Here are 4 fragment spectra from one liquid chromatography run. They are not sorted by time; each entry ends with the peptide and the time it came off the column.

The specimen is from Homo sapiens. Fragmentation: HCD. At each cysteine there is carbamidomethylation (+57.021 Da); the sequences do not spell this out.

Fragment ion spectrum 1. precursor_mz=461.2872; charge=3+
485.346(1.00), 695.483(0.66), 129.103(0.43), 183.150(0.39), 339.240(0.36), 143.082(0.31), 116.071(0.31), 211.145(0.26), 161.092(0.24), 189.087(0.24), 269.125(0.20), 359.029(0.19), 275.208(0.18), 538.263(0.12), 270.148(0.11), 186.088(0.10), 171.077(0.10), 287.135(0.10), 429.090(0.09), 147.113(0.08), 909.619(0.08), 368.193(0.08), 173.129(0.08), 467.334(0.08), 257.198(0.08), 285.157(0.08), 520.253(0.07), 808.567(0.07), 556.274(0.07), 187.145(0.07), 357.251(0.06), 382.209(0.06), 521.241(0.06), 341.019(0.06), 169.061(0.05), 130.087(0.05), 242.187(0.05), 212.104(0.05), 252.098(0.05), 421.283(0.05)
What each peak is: 147.113 y1, 275.208 y2, 485.346 y4, 695.483 y6, 808.567 y7, 909.619 y8, 189.087 b2, 129.103 y1-H2O, 130.087 y1-NH3, 257.198 y2-H2O, 467.334 y4-H2O, 171.077 b2-H2O, 270.148 b3-H2O, 556.274 b6-H2O, 161.092 a2, 183.150 int. LP-CO, 186.088 int. GQ, 211.145 int. LP, 242.187 int. LK, 269.125 int. GQT-H2O, 285.157 int. VGQ, 287.135 int. GQT, 339.240 int. PLK, 421.283 int. LPIP
Candidate peptides: {"STVGQTLPIPLKK": "99%"}
RT (min): 46.1

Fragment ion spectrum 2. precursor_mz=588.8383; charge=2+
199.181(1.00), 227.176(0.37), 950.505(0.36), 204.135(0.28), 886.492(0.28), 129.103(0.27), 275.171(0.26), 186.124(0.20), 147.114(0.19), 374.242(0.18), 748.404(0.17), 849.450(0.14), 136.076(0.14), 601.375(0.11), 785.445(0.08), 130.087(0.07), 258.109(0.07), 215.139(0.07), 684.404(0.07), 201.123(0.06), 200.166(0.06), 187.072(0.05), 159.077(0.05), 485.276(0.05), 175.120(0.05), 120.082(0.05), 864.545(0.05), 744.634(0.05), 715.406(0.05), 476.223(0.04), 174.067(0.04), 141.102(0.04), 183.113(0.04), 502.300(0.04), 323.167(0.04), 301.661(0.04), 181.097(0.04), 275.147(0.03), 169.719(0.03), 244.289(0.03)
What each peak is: 147.114 y1, 204.135 y2, 275.171 y3, 374.242 y4, 502.300 y5, 601.375 y6, 748.404 y7, 849.450 y8, 950.505 y9, 227.176 b2, 129.103 y1-H2O, 130.087 y1-NH3, 186.124 y2-H2O, 485.276 y5-NH3, 684.404 y7-CH4SO, 199.181 a2, 215.139 int. LT
Candidate peptides: {"ILTTM(+15.99)VQVAGK": "99%"}
RT (min): 40.1

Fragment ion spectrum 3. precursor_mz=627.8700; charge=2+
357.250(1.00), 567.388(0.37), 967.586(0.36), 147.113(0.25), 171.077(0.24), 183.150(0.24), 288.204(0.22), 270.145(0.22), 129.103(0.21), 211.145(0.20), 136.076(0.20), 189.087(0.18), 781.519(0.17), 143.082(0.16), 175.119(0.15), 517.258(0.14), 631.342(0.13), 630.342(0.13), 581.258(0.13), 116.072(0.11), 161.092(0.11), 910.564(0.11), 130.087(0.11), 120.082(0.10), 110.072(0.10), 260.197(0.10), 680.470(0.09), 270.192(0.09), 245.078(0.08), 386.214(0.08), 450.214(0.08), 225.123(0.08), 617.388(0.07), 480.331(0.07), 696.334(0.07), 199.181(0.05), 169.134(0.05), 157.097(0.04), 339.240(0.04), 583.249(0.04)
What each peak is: 147.113 y1, 260.197 y2, 357.250 y3, 567.388 y5, 680.470 y6, 781.519 y7, 910.564 y8, 967.586 y9, 189.087 b2, 129.103 y1-H2O, 130.087 y1-NH3, 339.240 y3-H2O, 171.077 b2-H2O, 270.145 b3-H2O, 161.092 a2, 157.097 int. VG, 183.150 int. LP-CO, 211.145 int. LP
Candidate peptides: {"STVGQ(+0.98)TLPIPLK": "99%"}
Apparently also in the isolation window: RIPIHNEDITYDELVLMM(+15.99)QR [z=4] - 175.119 y1, 270.192 b2, 450.214 y3, 480.331 b4, 581.258 y4, 617.388 b5
RT (min): 51.9

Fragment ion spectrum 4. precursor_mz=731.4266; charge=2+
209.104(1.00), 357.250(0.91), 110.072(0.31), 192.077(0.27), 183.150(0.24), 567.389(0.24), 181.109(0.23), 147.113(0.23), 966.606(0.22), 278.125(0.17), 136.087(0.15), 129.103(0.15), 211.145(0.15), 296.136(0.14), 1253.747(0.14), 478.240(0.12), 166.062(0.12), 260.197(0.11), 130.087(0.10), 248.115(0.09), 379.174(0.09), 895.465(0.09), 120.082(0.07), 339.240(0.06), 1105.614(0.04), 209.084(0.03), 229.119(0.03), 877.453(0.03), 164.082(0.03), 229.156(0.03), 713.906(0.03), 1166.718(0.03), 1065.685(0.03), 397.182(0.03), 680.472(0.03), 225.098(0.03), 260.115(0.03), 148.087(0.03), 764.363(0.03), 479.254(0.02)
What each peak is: 147.113 y1, 260.197 y2, 357.250 y3, 567.389 y5, 680.472 y6, 966.606 y9, 1166.718 y11, 1253.747 y12, 209.104 b2, 296.136 b3, 397.182 b4, 895.465 b9, 129.103 y1-H2O, 130.087 y1-NH3, 339.240 y3-H2O, 278.125 b3-H2O, 379.174 b4-H2O, 478.240 b5-H2O, 764.363 b8-H2O, 877.453 b9-H2O, 181.109 a2, 183.150 int. LP-CO, 211.145 int. LP, 225.098 int. HS, 110.072 H immonium
Candidate peptides: {"AHSTVGQTLPIPLK": "99%"}
RT (min): 47.6